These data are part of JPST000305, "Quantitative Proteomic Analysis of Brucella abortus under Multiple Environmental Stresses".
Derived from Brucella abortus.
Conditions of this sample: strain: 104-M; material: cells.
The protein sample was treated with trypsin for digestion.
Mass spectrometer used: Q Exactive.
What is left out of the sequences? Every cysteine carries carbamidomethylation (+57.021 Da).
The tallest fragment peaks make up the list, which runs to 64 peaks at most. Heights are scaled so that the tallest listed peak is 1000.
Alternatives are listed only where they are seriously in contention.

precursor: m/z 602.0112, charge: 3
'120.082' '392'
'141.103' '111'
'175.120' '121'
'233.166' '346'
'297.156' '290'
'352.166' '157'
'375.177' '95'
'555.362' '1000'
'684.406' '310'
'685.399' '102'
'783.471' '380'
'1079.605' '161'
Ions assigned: y1 (175.120), y5 (555.362), y6 (684.406), y7 (783.471), y10 (1079.605), a2 (233.166), int(PAQ) (297.156), int(FFG) (352.166), immonium F (120.082)
Candidate: FIFFGLPAQVEPVLAR
Confidence: good, 90%
Other possibilities: none close
Modified residues: none
Explained intensity: 91%
Bonds covered: 5 of 15
Protein match: Phosphate acyltransferase (plsX, Q57DX5)
Residues: 34-49